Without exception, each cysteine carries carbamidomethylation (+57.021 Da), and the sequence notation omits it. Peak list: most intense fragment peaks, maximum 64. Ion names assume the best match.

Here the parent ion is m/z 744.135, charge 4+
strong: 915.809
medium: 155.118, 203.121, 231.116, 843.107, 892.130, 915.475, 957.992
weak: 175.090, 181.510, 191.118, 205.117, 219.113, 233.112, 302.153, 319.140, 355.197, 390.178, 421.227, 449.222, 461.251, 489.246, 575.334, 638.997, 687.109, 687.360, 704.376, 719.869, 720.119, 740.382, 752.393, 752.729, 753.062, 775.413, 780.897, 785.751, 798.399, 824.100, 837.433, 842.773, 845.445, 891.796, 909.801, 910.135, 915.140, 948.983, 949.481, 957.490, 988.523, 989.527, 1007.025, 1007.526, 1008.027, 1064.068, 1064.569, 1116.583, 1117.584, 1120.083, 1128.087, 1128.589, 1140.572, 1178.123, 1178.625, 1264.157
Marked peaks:
y5: 575.33
y6: 704.38
y7: 775.41
y9: 988.52
y10: 1116.58
y12++: 687.36
y17++: 957.49
y18++: 1007.03
y20++: 1128.09
y20+++: 752.39
y25+++: 915.14
b2: 231.12
b3: 302.15
b4: 449.22
b25+++: 910.14
y17-NH3++: 948.98
b11-NH3: 1140.57
a2: 203.12
a4: 421.23
int(FGN): 319.14
int(PEK): 355.20
int(AFGN): 390.18
y20+++ M+1: 752.73
y20+++ M+2: 753.06
y17-NH3++ M+1: 949.48
y9 M+1: 989.53
y10 M+1: 1117.58
Top hit: VMAFGNVELVPEKGEEKQNVAEMVVAR
Probability: 99%
Mods: none
Molecular formula: C129H213N35O41S2
Monoisotopic mass: 2972.5100 Da
Share of listed intensity explained: 29%
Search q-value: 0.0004
From protein: Uncharacterized protein (CHLRE_11g477850v5, A0A2K3D8G2)
Organism: Chlamydomonas reinhardtii

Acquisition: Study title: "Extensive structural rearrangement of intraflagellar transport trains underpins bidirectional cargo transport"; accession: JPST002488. The sample originates from Chlamydomonas reinhardtii. Sample conditions: strain: CC-4422 (dhc1b-3, mt+); genotype: dhc1b-3 temperature-sensitive dynein-2 heavy chain mutant; material: cilia; treatment: 34 °C for 10 hours, in situ DSSO cross-linking; medium: Tris-acetate-phosphate (TAP); extract: DSSO cross-linked peptides, size exclusion chromatography fraction; fraction: SEC A4. Proteins were subjected to digestion with trypsin. The mass spectrometer used for acquisition was Orbitrap Eclipse.